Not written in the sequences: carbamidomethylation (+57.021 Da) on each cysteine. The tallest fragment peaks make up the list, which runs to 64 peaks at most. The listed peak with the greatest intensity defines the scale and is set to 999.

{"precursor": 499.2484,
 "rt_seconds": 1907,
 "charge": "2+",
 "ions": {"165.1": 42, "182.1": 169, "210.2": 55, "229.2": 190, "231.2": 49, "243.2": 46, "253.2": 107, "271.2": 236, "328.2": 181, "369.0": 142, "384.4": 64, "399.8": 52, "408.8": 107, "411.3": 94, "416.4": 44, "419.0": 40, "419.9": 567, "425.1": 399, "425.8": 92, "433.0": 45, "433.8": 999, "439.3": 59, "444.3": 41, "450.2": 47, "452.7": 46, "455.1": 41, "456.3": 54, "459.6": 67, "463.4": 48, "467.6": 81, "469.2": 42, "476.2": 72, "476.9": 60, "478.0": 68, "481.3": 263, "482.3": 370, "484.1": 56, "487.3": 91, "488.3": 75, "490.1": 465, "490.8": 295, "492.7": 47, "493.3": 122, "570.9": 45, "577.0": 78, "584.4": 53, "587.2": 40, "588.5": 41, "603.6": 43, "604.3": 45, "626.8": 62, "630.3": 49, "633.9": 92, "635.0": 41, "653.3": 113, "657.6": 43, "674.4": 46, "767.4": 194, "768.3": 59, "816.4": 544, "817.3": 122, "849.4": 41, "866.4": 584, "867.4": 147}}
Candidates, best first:
  NGAHLCGGVL (confident, 99%)
Modified residues: only the fixed ones | Chemical formula: C41H68N14O13S | Precursor mass error: +1.1 ppm | Intensity explained: 36% | Bond coverage: 5 of 9 | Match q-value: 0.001 | Source protein: Complement factor D (CFD, P00746) | Protein positions: 46-55 | Observed mass: 996.482 Da
Matched peaks: 231.2 -> y2, 243.2 -> b3, 328.2 -> y4-NH3, 433.8 -> b9^2+, 476.2 -> b5-NH3, 487.3 -> y5-H2O, 490.1 -> precursor-H2O^2+, 493.3 -> b5, 653.3 -> b6, 767.4 -> b8, 768.3 -> b8 M+1, 849.4 -> b9-NH3, 866.4 -> b9, 867.4 -> b9 M+1

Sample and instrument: Sample: Homo sapiens. Recorded for this sample: method: Orbitrap Fusion Lumos, chymotrypsin digest, CID. The proteins underwent chymotrypsin digestion. The technique used to fragment the peptides was CID. The fragment scans are low resolution (about ±0.5 m/z).